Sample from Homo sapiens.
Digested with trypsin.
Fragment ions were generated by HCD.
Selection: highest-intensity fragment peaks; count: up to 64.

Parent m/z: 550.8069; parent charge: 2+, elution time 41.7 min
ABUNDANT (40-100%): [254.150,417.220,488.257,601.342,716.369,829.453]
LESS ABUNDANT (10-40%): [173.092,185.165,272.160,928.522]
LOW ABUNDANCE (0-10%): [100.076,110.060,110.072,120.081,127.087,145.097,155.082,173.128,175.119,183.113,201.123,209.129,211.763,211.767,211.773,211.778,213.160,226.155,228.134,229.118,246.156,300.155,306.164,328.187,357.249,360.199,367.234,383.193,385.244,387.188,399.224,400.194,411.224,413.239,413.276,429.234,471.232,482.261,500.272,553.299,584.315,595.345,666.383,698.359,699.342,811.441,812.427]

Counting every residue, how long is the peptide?
It contains 11 residues.

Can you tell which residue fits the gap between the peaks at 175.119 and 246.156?
The gap is 71.037, which matches alanine (A), residue mass 71.037.

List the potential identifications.
ATVLDLAGNAR
Estimated probability: 0.99

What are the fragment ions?
175.119 y1
246.156 y2
360.199 y3
417.220 y4
488.257 y5
601.342 y6
716.369 y7
829.453 y8
928.522 y9
173.092 b2
272.160 b3
385.244 b4
500.272 b5
400.194 y4-NH3
471.232 y5-NH3
584.315 y6-NH3
698.359 y7-H2O
699.342 y7-NH3
811.441 y8-H2O
812.427 y8-NH3
155.082 b2-H2O
254.150 b3-H2O
367.234 b4-H2O
482.261 b5-H2O
595.345 b6-H2O
666.383 b7-H2O
145.097 a2
357.249 a4
173.128 int(TV-CO)
183.113 int(TV-H2O)
185.165 int(VL-CO)
201.123 int(TV)
213.160 int(VL)
229.118 int(LD)
300.155 int(DLA)
328.187 int(VLD)
413.239 int(LDLA)
429.234 int(TVLD)

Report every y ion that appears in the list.
y1, y2, y3, y4, y5, y6, y7, y8 and y9.

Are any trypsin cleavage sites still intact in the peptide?
No missed sites.

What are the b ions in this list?
b2, b3, b4 and b5.

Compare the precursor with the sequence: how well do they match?
Calculated m/z: 550.8066; error: +0.6 ppm.